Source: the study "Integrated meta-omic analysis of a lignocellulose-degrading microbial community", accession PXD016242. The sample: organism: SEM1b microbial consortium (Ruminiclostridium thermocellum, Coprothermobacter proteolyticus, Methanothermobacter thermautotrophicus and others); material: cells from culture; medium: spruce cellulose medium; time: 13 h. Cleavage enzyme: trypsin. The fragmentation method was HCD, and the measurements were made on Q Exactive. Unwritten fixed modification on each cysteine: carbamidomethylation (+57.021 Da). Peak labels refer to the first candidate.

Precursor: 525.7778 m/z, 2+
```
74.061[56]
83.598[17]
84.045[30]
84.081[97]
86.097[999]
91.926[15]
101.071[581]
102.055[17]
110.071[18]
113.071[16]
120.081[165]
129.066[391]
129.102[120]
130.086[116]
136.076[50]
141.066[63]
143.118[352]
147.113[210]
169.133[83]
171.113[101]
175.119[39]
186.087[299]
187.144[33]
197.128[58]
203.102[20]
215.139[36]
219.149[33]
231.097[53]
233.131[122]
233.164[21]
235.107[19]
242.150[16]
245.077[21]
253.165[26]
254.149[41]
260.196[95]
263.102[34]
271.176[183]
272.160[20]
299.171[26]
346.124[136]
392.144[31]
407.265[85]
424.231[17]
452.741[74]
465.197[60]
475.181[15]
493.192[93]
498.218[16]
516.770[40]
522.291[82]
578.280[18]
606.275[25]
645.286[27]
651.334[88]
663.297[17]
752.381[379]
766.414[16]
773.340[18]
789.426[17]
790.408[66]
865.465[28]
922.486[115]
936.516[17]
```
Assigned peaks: 74.061 is immonium T; 84.045 is immonium E-H2O; 84.081 is immonium K-NH3; 86.097 is immonium L/I; 101.071 is a2; 102.055 is immonium E; 120.081 is immonium F; 129.066 is b2; 129.102 is y1-H2O; 130.086 is y1-NH3; 143.118 is int. GL-CO; 147.113 is y1; 171.113 is int. GL; 186.087 is b3; 187.144 is int. LT-CO; 197.128 is int. LT-H2O; 203.102 is int. TE-CO; 215.139 is int. LT; 231.097 is int. TE; 235.107 is int. DF-CO; 242.150 is int. AGL; 245.077 is int. ED; 254.149 is int. GLT-H2O; 260.196 is y2; 263.102 is int. DF; 271.176 is a4; 272.160 is int. GLT; 299.171 is b4; 346.124 is int. TED; 392.144 is int. EDF; 407.265 is y3; 424.231 is y7-H2O²⁺; 452.741 is y8-H2O²⁺; 493.192 is int. TEDF; 516.770 is precursor-H2O²⁺; 522.291 is y4; 651.334 is y5; 752.381 is y6; 773.340 is b8-H2O; 865.465 is y7; 922.486 is y8
Proposed peptide: GAGLTEDFIK
P(correct): 99%
Molecular formula: C47H75N11O16; Calculated mass: 1049.5393 Da; Explained intensity: 87%; Species: Acetivibrio thermocellus; Measured neutral mass: 1049.541 Da; Cleavage: one end was not made by the enzyme; Residues the ladder does not order: G1-A2